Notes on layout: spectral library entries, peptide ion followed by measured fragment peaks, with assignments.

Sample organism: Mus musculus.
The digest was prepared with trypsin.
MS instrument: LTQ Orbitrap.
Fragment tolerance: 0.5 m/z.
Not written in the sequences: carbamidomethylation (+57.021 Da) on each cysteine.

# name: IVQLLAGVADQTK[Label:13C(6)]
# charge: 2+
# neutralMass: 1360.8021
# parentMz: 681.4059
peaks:
407.2; 7.3 | 496.6; 13.9 | 497.3; 27.3 [y4] | 550.1; 7.2 | 551.3; 11.1 [y5-NH3] | 567.4; 16.9 [b5] | 568.3; 17.9 [y5] | 581.0; 9.1 | 591.7; 7.2 | 609.5; 6.9
614.6; 13.9 | 623.9; 7.8 | 628.5; 10.4 | 637.4; 32.7 | 638.4; 100.0 [b6] | 645.5; 6.9 | 650.2; 12.4 [y6-NH3] | 659.5; 25.5 | 662.6; 12.4 | 663.4; 50.8
664.5; 17.6 | 666.4; 10.1 | 667.2; 8.8 | 670.6; 6.8 | 671.8; 45.3 | 672.4; 95.6 [precursor-H2O++] | 673.3; 9.7 | 723.6; 7.1 | 724.4; 40.7 [y7] | 752.2; 7.2
794.4; 23.7 [b8] | 795.5; 22.1 | 842.5; 8.5 | 843.4; 7.4 | 849.5; 13.5 | 865.4; 36.7 | 908.6; 7.4 [y9] | 934.9; 8.8 | 1108.5; 8.2 [b11] | 1209.6; 13.0 [b12]
$$$$
Confidence: secure, 99%

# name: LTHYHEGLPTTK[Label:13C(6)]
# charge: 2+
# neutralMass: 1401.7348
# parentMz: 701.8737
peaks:
301.2; 4.2 | 316.3; 3.3 | 352.1; 4.1 [b3] | 434.3; 4.7 [y4-H2O] | 451.8; 4.9 | 452.5; 10.6 | 515.3; 5.1 [b4] | 585.8; 5.0 | 594.8; 43.7 [y10++] | 607.9; 3.0
616.8; 2.7 | 622.4; 10.2 [y6] | 625.9; 2.8 | 629.3; 3.8 | 645.3; 6.9 [y11++] | 650.2; 6.7 | 652.3; 5.3 [b5] | 662.4; 7.6 | 665.2; 3.5 | 670.9; 4.2
674.8; 5.5 | 675.5; 4.4 | 683.1; 6.4 | 683.8; 18.3 | 684.5; 8.6 | 688.3; 3.5 | 690.0; 5.1 | 691.1; 3.1 | 692.8; 100.0 [precursor-H2O++] | 693.5; 5.4
751.6; 7.5 [y7] | 781.4; 6.1 [b6] | 838.4; 3.2 [b7] | 873.3; 8.3 | 887.6; 3.1 | 888.5; 22.5 [y8] | 933.4; 7.0 [b8-H2O] | 951.4; 29.0 [b8] | 1051.0; 5.4 | 1051.6; 15.1 [y9]
$$$$
Confidence: secure, 99%